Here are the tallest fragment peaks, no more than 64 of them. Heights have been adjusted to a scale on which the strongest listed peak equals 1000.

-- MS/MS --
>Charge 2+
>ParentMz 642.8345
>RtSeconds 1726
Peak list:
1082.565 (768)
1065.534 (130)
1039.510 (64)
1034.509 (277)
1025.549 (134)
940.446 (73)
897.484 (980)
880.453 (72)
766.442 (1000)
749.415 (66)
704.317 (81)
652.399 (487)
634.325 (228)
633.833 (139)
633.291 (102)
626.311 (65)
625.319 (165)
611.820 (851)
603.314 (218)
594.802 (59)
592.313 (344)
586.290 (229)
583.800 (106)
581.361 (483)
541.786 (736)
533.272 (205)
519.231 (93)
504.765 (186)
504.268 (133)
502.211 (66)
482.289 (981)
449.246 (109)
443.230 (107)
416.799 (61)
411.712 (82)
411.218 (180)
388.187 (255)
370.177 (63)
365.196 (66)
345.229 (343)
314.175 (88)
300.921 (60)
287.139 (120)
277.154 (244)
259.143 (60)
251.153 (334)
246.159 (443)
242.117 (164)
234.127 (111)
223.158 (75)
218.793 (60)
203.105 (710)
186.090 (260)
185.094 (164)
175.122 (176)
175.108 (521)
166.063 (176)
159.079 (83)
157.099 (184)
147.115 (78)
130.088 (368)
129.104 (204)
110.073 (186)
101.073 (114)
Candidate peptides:
  TTGQMNAVHVAR: 99%
PTMs: none
Elemental formula: C52H89N19O17S
Calculated monoisotopic mass: 1283.6405 Da
Precursor error: +10.9 ppm
Measured neutral mass: 1283.654 Da
Order taken from the database: none
Annotated peaks: 175.122 [y1], 246.159 [y2], 345.229 [y3], 482.289 [y4], 581.361 [y5], 652.399 [y6], 766.442 [y7], 897.484 [y8], 449.246 [y8 2+], 1025.549 [y9], 1082.565 [y10], 541.786 [y10 2+], 592.313 [y11 2+], 203.105 [b2], 388.187 [b4], 519.231 [b5], 704.317 [b7], 940.446 [b9], 1039.510 [b10], 749.415 [y7-NH3], 880.453 [y8-NH3], 504.765 [y9-NH3 2+], 1065.534 [y10-NH3], 533.272 [y10-NH3 2+], 583.800 [y11-NH3 2+], 185.094 [b2-H2O], 242.117 [b3-H2O], 370.177 [b4-H2O], 175.108 [a2], 633.833 [p-H2O 2+], 634.325 [p-NH3 2+], 159.079 [TG internal], 186.090 [GQ internal], 287.139 [TGQ internal], 101.073 [imm Q], 110.073 [imm H]

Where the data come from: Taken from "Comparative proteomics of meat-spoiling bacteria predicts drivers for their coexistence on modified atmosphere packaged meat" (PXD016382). Conditions of this sample: material: bacterial cells; medium: meat simulation medium; time: exponential growth phase. Cleaved with trypsin. The fragmentation method was HCD, and the measurements were made on Q Exactive HF-X.